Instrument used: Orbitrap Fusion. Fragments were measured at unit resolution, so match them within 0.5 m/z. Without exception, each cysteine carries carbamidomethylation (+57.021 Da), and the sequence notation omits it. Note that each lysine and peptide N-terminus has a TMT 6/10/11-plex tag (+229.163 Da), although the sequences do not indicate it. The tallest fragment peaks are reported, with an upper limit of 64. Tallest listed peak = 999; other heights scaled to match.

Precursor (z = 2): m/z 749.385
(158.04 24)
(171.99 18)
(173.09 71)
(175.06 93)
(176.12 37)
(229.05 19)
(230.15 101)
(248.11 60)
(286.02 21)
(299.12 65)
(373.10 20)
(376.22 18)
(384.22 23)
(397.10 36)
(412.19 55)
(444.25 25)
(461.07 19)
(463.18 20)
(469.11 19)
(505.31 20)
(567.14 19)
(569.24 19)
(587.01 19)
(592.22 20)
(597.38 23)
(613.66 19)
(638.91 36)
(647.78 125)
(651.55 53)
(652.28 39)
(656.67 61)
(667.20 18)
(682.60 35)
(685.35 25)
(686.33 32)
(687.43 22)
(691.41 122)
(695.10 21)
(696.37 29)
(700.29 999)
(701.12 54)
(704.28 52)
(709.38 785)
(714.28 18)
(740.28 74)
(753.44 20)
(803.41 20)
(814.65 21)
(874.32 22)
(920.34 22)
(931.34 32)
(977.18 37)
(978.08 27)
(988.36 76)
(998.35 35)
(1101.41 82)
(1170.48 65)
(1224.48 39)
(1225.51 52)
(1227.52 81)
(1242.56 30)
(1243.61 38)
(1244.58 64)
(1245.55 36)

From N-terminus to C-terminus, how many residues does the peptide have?
14 residues long.

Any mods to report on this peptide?
Yes, it bears phosphorylation on S1.

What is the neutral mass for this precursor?
First m/z − 1.00728, then × 2: 1496.755 Da.

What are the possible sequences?
- S(+79.97)LGGAVGSVASGAR	very high, 99%

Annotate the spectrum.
[(158.04, "y1-NH3"), (175.06, "y1"), (286.02, "y3-NH3"), (397.10, "b1"), (412.19, "b2-H3PO4"), (444.25, "y5-NH3"), (469.11, "b3-H3PO4"), (597.38, "b5-H3PO4"), (686.33, "y8-H2O"), (695.10, "b5"), (696.37, "b6-H3PO4"), (700.29, "p-H3PO4++"), (704.28, "y8"), (740.28, "p-H2O++"), (753.44, "b7-H3PO4"), (803.41, "y9"), (874.32, "y10"), (920.34, "b8-H2O"), (931.34, "y11"), (988.36, "y12"), (1101.41, "y13"), (1225.51, "b13-H3PO4")]

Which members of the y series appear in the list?
y1, y8, y9, y10, y11, y12 and y13.